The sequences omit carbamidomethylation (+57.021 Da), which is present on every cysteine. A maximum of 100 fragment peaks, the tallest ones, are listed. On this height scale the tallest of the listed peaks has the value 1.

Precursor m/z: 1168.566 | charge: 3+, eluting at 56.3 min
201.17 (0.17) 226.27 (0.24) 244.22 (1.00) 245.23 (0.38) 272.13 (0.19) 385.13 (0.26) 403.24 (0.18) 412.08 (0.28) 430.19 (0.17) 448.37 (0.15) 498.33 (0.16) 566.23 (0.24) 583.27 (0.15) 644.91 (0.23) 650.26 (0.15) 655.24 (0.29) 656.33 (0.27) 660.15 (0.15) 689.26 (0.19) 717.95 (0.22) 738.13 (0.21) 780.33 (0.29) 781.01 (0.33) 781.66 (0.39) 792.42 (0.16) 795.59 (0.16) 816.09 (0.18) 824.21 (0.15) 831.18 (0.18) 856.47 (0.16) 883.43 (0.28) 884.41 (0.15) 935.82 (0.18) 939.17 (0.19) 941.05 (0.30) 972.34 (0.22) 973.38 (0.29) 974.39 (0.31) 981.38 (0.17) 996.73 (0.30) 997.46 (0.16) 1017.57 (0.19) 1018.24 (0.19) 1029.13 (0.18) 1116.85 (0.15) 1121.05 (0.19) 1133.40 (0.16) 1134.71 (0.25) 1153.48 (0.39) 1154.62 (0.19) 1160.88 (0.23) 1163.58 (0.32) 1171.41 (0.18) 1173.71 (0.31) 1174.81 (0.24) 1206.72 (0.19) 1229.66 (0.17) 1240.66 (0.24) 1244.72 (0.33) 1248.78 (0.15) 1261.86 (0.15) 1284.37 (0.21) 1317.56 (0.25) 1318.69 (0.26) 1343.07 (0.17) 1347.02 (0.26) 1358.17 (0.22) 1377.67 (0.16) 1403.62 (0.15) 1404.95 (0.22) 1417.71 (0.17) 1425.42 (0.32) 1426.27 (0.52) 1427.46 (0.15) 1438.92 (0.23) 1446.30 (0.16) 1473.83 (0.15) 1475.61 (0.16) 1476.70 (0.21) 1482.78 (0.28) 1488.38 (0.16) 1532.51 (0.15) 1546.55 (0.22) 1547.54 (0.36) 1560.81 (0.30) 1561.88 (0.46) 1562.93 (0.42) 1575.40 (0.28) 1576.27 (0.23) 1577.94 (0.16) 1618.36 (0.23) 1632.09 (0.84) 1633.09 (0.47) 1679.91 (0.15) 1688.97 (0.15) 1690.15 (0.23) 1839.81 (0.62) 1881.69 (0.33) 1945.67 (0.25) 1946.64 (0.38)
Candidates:
1. AEEAGEGRGDSTGEAGAGGGVEPSLEHLLDIQGLPK (prob. 0.90)
Modified residues: none; Monoisotopic mass: 3502.6812 Da; Share of listed intensity explained: 16%; Cleavages seen: 9 of 35; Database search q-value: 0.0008; From protein: Transmembrane and ubiquitin-like domain-containing protein 2 (TMUB2, Q71RG4); Position in protein: 110-145; Organism: Homo sapiens; Order taken from the database: A1-E2, E3-D10, T12-A15, A17-V21, E22-H27, L28-D30, I31-L34, P35-K36
Fragment ions:
* 201.17 = b2
* 226.27 = y2-H2O
* 244.22 = y2
* 430.19 = a5
* 655.24 = y6
* 738.13 = b16^2
* 816.09 = y25^3
* 883.43 = y8 or y27^3
* 972.34 = b10
* 973.38 = y30^3 or b22^2
* 996.73 = y9
* 1417.71 = b15
* 1425.42 = b30^2
* 1688.97 = y15

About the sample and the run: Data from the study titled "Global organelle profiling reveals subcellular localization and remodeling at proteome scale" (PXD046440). The study covers Homo sapiens and Human coronavirus OC43. Sample conditions: strain: HEK293; material: cells. Digestion of the proteins employed trypsin. Fragmentation was carried out by HCD, with Orbitrap Fusion Lumos as the instrument. Fragment tolerance: 0.5 m/z.